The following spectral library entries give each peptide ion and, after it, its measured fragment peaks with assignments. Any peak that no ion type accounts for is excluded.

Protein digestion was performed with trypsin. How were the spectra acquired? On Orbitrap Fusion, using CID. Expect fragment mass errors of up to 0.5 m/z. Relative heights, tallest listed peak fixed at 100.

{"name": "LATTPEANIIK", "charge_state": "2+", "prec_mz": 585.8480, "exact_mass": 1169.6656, "masses": [185.1, 260.2, 286.2, 369.2, 370.1, 387.2, 388.3, 392.9, 484.8, 487.4, 493.9, 558.4, 576.8, 784.5, 785.5, 885.5, 886.5, 986.6, 987.6], "heights": [6, 1, 3, 24, 4, 11, 2, 16, 7, 1, 14, 3, 100, 61, 29, 12, 5, 16, 8], "ion": ["b2", "y2", "b3", "b4-H2O", "b4-H2O isotope", "b4", "b4 isotope", "y7++", "y9-H2O++", "y4", "y9++", "y5", "prec-H2O++", "y7", "y7 isotope", "y8", "y8 isotope", "y9", "y9 isotope"]}
How sure: 0.99

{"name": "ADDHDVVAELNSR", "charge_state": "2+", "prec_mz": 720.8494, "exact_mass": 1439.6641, "masses": [411.1, 489.1, 554.2, 555.2, 570.4, 618.5, 628.0, 653.2, 685.3, 689.4, 711.7, 752.3, 771.4, 788.5, 789.4, 823.4, 1002.5, 1003.4], "heights": [28, 45, 63, 23, 58, 65, 83, 72, 15, 100, 94, 55, 14, 72, 24, 27, 36, 17], "ion": ["a4", "y4", "b5", "b5 isotope", "y10++", "y5", "y11++", "b6", "y12++", "y6", "prec-H2O++", "b7", "y7-NH3", "y7", "y7 isotope", "b8", "y9", "y9 isotope"]}
How sure: 0.99

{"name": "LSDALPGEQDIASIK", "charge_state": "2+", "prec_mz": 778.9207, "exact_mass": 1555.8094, "masses": [298.2, 316.2, 359.2, 369.2, 387.2, 388.1, 418.3, 472.3, 482.2, 483.3, 500.4, 501.4, 529.4, 586.0, 960.5, 1057.6, 1058.6, 1170.7, 1171.7], "heights": [3, 2, 3, 3, 12, 1, 1, 10, 8, 1, 25, 4, 6, 3, 3, 100, 40, 4, 1], "ion": ["b3-H2O", "b3", "a4", "b4-H2O", "b4", "b4 isotope", "y4", "a5", "b5-H2O", "b5-H2O isotope", "b5", "b5 isotope", "y10++", "y11++", "y9", "y10", "y10 isotope", "y11", "y11 isotope"]}
How sure: 0.99

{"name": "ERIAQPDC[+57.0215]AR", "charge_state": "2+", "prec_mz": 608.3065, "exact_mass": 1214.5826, "masses": [228.2, 406.2, 407.2, 470.4, 544.0, 580.3, 581.4, 598.4, 599.4, 618.3, 746.4, 810.4, 811.6, 930.4, 1041.5], "heights": [4, 50, 6, 5, 57, 4, 4, 26, 100, 23, 9, 46, 15, 16, 6], "ion": ["y2-H2O", "y3", "y3 isotope", "b4", "y9++", "b5-H2O", "b5-NH3", "b5", "prec-H2O++", "y5", "y6", "b7", "b7 isotope", "y8", "b9"]}
How sure: 0.99

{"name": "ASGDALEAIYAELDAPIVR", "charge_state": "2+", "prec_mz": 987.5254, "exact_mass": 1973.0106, "masses": [484.3, 485.3, 555.4, 556.3, 644.5, 670.5, 671.4, 783.4, 784.5, 810.4, 828.5, 829.5, 912.5, 1062.4, 1063.4, 1129.7, 1146.6, 1191.6, 1192.5, 1259.7, 1304.7, 1330.6, 1331.7, 1419.8, 1472.8, 1490.8, 1491.7], "heights": [70, 24, 100, 38, 20, 50, 27, 38, 17, 15, 55, 21, 36, 22, 15, 14, 80, 24, 14, 19, 19, 23, 16, 13, 13, 50, 26], "ion": ["y4", "y4 isotope", "y5", "y5 isotope", "b7", "y6", "y6 isotope", "y7", "y7 isotope", "b9-H2O", "b9", "b9 isotope", "y8", "b11", "b11 isotope", "y10-NH3", "y10", "b12", "b12 isotope", "y11", "b13", "y12", "y12 isotope", "b14", "b15-H2O", "b15", "b15 isotope"]}
How sure: 0.99